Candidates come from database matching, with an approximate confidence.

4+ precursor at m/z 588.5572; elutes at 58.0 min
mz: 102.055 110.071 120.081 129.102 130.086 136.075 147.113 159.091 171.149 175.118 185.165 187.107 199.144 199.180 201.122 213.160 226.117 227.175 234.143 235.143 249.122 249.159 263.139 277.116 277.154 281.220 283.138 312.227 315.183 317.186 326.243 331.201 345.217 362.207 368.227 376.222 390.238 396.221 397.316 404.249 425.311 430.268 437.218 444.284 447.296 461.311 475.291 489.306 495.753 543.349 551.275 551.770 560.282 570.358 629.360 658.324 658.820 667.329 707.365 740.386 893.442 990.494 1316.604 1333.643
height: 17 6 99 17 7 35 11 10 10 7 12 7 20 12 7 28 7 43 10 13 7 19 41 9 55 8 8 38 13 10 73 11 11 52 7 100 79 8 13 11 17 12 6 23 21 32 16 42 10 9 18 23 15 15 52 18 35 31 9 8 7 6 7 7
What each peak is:
Imm-E: 102.055
Imm-H: 110.071
Imm-F: 120.081
y(1)-H2O+: 129.102
y(1)-NH3+: 130.086
y(1)+: 147.113
y(2)+: 234.143
int(PQG): 283.138
y(6)++: 315.183
int(PQGI): 396.221
y(4)+: 404.249
b(7)-H2O++: 437.218
b(9)-H2O++: 551.275
b(9)-NH3++: 551.770
b(9)++: 560.282
y(6)+: 629.360
b(11)-H2O++: 658.324
b(11)-NH3++: 658.820
b(11)++: 667.329
y(7)-H2O+: 740.386
b(11)+: 1333.643
Suggested sequence: QLVHHFEIDVDIFEPQGISK (confidence 0.90)
Calculated monoisotopic mass: 2350.1957 Da
Mass error: +1.7 ppm
Matched intensity: 30%
Backbone bonds with an ion: 6 of 19
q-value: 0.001
Organism: Homo sapiens
Order not fixed by the main ion series: Q1-D9, V10-D11, I12-E14, P15-Q16, G17-I18

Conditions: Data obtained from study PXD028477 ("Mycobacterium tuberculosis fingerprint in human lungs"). The study's record names Homo sapiens and Mycobacterium tuberculosis H37Rv. Conditions of this sample: material: exhaled breath condensate; extract: total protein, trypsin digest. The protease used was trypsin. Run on Q Exactive HF-X.